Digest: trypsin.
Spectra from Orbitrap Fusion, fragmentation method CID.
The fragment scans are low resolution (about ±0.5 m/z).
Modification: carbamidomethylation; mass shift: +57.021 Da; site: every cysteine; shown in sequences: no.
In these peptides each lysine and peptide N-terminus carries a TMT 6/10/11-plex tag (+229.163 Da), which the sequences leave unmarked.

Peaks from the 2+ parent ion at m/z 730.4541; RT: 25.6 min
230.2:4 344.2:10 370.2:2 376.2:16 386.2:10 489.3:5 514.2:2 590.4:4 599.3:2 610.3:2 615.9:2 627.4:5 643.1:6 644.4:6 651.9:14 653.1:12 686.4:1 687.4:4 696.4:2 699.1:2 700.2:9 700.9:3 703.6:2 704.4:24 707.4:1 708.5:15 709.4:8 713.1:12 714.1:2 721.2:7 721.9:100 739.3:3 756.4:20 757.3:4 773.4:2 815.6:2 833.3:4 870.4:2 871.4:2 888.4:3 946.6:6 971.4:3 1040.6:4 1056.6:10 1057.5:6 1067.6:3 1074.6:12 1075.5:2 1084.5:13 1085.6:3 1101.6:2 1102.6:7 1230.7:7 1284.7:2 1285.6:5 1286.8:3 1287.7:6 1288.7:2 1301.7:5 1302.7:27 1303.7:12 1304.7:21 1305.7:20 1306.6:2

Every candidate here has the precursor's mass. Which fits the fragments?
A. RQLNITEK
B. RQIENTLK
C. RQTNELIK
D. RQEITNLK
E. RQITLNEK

Option B, RQIENTLK. Tally of matched b and y ions: 8 for A, 14 for B, 9 for C, 11 for D and 8 for E.

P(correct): 99%
Peak identities:
704.4,y4
756.4,b4
376.2,y1
1084.5,b7
1074.6,y7
386.2,b1
1056.6,a7 or y7-H2O
946.6,y6
489.3,y2
627.4,b3
590.4,y3
687.4,y4-NH3
833.3,y5
757.3,b4 M+1
971.4,b6
1085.6,b7 M+1
739.3,b4-NH3
1067.6,b7-NH3
514.2,b2
870.4,b5
1075.5,y7 M+1
599.3,a3
610.3,b3-NH3
686.4,y4-H2O